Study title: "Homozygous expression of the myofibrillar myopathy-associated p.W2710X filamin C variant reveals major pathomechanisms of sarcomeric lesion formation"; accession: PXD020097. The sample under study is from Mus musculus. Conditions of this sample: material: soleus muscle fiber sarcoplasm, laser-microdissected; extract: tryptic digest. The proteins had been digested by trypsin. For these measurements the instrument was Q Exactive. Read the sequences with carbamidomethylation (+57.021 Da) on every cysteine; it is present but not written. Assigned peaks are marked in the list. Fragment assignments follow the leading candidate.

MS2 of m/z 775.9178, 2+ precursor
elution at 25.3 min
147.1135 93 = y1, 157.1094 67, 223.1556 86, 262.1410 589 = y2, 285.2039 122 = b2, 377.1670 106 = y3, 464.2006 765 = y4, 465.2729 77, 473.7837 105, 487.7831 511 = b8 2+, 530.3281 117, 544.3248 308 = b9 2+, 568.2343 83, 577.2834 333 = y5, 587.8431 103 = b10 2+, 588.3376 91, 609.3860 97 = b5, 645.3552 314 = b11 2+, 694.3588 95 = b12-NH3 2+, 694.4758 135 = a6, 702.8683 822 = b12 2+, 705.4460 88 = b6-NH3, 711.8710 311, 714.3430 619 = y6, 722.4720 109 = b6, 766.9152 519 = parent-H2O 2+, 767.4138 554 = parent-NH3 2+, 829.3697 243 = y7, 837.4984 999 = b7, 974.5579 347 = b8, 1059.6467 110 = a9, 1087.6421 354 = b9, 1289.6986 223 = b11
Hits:
- RKPLNIDHLSDDK	99%
Modified residues: none
Formula: C66H111N21O22
Error: -0.1 ppm
Share of listed intensity explained: 90%
From protein: Troponin T, fast skeletal muscle (Tnnt3, Q9QZ47)
Taxon: Mus musculus
Order taken from the database: R1-K2, P3-N5